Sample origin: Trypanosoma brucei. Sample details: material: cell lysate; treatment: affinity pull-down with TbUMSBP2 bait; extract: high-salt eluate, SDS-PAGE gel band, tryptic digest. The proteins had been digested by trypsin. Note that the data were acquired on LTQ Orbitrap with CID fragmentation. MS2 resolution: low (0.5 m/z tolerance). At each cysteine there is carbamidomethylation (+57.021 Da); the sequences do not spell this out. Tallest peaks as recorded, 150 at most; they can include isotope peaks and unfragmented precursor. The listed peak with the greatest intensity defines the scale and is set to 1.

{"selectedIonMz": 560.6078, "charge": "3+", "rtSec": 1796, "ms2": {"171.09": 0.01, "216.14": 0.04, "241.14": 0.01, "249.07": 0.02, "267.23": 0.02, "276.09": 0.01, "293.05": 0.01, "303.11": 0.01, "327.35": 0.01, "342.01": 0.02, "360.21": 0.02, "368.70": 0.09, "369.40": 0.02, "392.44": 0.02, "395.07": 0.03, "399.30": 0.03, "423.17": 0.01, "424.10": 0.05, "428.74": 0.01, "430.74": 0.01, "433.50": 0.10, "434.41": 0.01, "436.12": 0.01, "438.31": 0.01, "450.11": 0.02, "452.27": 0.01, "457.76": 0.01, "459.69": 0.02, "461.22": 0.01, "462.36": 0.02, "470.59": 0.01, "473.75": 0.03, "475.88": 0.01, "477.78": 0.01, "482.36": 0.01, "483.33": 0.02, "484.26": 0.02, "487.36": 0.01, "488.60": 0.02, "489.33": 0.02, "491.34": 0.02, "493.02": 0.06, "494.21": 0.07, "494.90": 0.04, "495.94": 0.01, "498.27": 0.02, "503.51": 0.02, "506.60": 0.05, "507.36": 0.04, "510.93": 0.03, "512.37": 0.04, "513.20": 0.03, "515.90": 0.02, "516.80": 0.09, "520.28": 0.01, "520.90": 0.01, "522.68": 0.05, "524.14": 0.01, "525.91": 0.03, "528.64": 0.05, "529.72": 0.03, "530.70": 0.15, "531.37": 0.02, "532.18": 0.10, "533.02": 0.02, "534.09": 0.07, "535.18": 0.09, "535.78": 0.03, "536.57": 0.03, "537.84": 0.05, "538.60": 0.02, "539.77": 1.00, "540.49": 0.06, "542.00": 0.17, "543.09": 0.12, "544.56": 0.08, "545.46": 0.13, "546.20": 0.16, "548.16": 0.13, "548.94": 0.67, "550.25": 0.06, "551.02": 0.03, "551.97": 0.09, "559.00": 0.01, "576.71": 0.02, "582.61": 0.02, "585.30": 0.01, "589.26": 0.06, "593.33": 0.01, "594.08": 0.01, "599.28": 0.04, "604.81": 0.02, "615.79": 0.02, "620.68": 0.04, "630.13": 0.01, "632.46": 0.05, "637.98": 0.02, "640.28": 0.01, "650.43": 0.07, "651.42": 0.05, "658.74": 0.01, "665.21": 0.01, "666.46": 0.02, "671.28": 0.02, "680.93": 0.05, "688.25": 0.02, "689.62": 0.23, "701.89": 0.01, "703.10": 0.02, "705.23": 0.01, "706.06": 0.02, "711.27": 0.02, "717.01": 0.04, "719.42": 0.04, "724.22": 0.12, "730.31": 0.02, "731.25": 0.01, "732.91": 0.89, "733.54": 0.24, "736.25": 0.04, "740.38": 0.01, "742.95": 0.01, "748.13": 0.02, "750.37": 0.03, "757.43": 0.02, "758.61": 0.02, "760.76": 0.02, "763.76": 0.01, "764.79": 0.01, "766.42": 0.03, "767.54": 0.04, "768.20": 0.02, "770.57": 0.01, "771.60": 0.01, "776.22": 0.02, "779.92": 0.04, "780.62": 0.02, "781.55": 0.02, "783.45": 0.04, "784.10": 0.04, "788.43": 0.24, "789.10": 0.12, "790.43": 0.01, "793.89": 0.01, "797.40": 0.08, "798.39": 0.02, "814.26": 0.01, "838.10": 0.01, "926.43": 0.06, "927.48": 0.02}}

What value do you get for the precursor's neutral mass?
A neutral mass of 1678.802 Da follows from (m/z − 1.00728) × 3.

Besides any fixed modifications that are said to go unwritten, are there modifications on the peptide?
No, there is none to report.

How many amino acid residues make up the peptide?
Length: 15 residues.

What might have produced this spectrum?
  NTSNSLHEFGVAFEK (99%)

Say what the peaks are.
216.14,b2
368.70,b7-H2O++
494.21,y4
532.18,y9++
535.18,b10-H2O++
544.56,b10++
650.43,y6
689.62,y12++
732.91,y13++
797.40,y7
798.39,y7 iso1
926.43,y8
927.48,y8 iso1

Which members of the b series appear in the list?
b2 and b10.

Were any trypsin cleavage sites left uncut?
No missed sites.

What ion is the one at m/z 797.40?
m/z 797.40 is due to y7, that is, the last 7 residues (FGVAFEK), charge 1+.

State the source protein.
Phosphoinositide-binding protein, putative (Tb09.211.4240, Q38D86), residues 222 to 236.